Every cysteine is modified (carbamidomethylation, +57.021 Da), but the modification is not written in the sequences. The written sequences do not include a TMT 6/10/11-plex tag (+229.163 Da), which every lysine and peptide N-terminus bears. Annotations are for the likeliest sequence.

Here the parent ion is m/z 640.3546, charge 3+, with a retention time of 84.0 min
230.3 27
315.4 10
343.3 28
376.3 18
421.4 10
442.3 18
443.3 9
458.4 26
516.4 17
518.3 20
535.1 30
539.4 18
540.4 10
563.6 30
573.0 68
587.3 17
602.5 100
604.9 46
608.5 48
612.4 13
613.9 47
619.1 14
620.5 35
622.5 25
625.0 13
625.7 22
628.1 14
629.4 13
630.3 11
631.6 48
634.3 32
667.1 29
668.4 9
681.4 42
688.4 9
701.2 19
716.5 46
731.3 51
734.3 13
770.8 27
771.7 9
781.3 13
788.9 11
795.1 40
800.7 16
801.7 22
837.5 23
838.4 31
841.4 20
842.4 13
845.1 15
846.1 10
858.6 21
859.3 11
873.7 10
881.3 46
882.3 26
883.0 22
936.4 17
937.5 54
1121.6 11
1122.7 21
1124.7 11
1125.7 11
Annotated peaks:
- a1, 315.4
- b1, 343.3
- y1, 376.3
- b2, 458.4
- y3, 518.3
- b3, 587.3
- y9++, 602.5
- b9-H2O++, 628.1
- y4-H2O, 629.4
- y10++, 667.1
- b4, 716.5
- y11++, 731.3
- y12++, 788.9
Putative peptide: LDEELREASEAAK 99%
Monoisotopic mass: 1918.0413 Da
Matched intensity: 25%
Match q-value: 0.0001
Protein match: Protein prune homolog 2 (Prune2, Q52KR3)
Species: Mus musculus

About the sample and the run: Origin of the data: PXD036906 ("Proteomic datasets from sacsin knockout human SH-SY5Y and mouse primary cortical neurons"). Sample origin: Mus musculus. Proteins were digested with trypsin. Fragmentation = CID. Fragment masses are of low resolution, good to about 0.5 m/z.